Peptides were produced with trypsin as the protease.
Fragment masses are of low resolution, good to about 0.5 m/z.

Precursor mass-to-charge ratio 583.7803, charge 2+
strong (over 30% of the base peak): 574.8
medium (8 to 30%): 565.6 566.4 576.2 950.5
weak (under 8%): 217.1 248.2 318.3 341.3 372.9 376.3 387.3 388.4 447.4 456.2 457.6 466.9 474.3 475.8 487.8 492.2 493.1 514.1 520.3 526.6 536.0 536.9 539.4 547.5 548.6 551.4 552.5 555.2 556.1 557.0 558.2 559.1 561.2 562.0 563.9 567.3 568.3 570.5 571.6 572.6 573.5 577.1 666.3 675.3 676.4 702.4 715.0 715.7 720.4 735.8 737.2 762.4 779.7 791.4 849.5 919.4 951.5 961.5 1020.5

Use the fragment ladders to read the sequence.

The precursor m/z of 583.7803 at charge 2+ translates to a neutral mass of 1165.546 Da.

y series, read from the C-terminus, beginning at water plus a proton (19.018):
y2 248.2: +229.2 = a gap that may be D + N, or K/Q + T (this step gives no order)
y4 447.4: +199.2 = a gap that may be A + K/Q (this step gives no order)
y5 576.2: +128.8 = E
y6 675.3: +99.1 = V
y7 762.4: +87.1 = S
y8 849.5: +87.1 = S
y9 950.5: +101.0 = T
Interval from the last y ion to the full peptide (MH+): 216.1 = a gap that may be D + T, or E + S (this step gives no order)

b series | from N-terminus | start H+ (1.007):
b2 217.1: +216.1 = a gap that may be D + T, or E + S (this step gives no order)
b3 318.3: +101.2 = T
b5 492.2: +173.9 = possibly S + S
b7 720.4: +228.2 = a gap that may be D + L/I, or E + V, or M + P, or N + N (this step gives no order)
b8 791.4: +71.0 = A
b9 919.4: +128.0 = K/Q
End of the b ladder to MH+ - H2O: 229.1 = a gap that may be D + N, or K/Q + T (this step gives no order)

Together the steps give <216.1>TSSVEA(K/Q)<229.2>, with each open stretch written as its mass.

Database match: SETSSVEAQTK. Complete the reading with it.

216.1 Da is SE, whose residues add up to 216.075.
229.2 Da is TK, whose residues add up to 229.143.
Peptide mass: 1165.546 Da (calculated).

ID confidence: almost certain
Peak annotations: 248.2 (y_2); 447.4 (y_4); 576.2 (y_5); 675.3 (y_6); 762.4 (y_7); 849.5 (y_8); 950.5 (y_9); 475.8 (y_9++); 217.1 (b_2); 318.3 (b_3); 492.2 (b_5); 720.4 (b_7); 791.4 (b_8); 919.4 (b_9); 474.3 (b_5-H2O); 574.8 (prec-H2O++); 577.1 (y_5 iso1); 676.4 (y_6 iso1); 951.5 (y_9 iso1)